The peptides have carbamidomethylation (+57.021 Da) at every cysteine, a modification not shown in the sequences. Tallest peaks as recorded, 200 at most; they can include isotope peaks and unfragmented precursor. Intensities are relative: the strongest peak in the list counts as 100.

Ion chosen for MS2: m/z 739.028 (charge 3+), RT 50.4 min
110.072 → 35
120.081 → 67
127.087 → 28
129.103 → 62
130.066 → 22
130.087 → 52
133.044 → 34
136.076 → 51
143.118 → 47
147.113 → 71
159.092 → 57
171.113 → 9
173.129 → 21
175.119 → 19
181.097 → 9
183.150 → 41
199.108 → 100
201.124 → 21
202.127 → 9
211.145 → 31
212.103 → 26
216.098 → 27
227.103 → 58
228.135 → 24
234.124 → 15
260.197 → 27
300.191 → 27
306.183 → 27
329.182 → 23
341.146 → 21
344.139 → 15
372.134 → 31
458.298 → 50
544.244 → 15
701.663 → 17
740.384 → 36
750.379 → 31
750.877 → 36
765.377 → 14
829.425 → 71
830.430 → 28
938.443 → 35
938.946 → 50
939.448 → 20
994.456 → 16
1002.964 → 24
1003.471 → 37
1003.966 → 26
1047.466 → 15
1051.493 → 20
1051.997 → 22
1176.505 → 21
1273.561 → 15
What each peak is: 147.113 (y1); 260.197 (y2); 458.298 (y4); 829.425 (y7); 750.379 (y12^2); 938.443 (y15^2); 1002.964 (y16^2); 1051.493 (y17^2); 211.145 (b2); 129.103 (y1-H2O); 130.087 (y1-NH3); 994.456 (y16-NH3^2); 183.150 (a2); 341.146 (int PEN); 372.134 (int PNC); 120.081 (Imm-F); 133.044 (Imm-C(cam)); 159.092 (Imm-W); 750.877 (y12^2 iso1); 830.430 (y7 iso1); 938.946 (y15^2 iso1); 939.448 (y15^2 iso2); 1003.471 (y16^2 iso1); 1003.966 (y16^2 iso2); 1051.997 (y17^2 iso1)
Hits:
  LPENFDAREQWPNCPTIK	0.90
Molecular formula: C98H147N27O30S
Calculated monoisotopic mass: 2214.0528 Da
Protein: Cathepsin B (CTSB, A0A3Q2LB56)
Stretches of unproven order: N4-D6, A7-W11, P12-C14, P15-T16

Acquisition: The biological material was derived from Equus caballus. Conditions of this sample: material: synovial fluid; extract: ProteoMiner depleted. Proteolysis was carried out with trypsin. The spectra were recorded on Q Exactive.